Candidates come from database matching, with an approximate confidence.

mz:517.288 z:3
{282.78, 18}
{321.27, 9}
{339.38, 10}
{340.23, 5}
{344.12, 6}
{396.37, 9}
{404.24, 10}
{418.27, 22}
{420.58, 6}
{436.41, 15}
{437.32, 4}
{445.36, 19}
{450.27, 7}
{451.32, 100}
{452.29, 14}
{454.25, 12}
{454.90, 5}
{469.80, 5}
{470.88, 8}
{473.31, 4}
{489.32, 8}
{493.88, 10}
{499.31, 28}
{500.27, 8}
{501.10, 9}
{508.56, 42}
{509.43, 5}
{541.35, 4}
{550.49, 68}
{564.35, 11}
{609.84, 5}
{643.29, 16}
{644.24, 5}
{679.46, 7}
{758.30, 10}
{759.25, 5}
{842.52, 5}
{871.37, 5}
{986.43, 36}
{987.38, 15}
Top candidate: MSLPDVDLDLK(+304.21) [0.99]
Modified residues: a TMTpro tag on K11
Molecular formula: C62[13C]7H117N13[15N]2O22S
Share of listed intensity explained: 64%
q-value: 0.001
Protein: Neuroblast differentiation-associated protein AHNAK (AHNAK, Q09666)
Residues the ladder does not order: M1-L3, P4-V6
Ions assigned: 282.78 -> y2++, 436.41 -> b8++, 445.36 -> y5-H2O++, 451.32 -> y1, 452.29 -> y1 isotope, 454.25 -> y5++, 493.88 -> b9++, 541.35 -> b10-H2O++, 550.49 -> b10++, 564.35 -> y2, 609.84 -> y8++, 643.29 -> b6, 644.24 -> b6 isotope, 679.46 -> y3, 758.30 -> b7, 759.25 -> b7 isotope, 871.37 -> b8, 986.43 -> b9, 987.38 -> b9 isotope

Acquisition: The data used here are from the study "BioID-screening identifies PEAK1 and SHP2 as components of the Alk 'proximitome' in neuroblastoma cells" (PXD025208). The biological material was derived from Homo sapiens. Experimental condition: strain: neuroblastoma cell line expressing inducible ALK-BirA*; material: cells; extract: streptavidin pull-down of biotinylated proteins. Enzymatic digestion was performed using trypsin. How were the spectra acquired? On Orbitrap Fusion Lumos, using CID. Fragment m/z values are accurate only to about 0.5.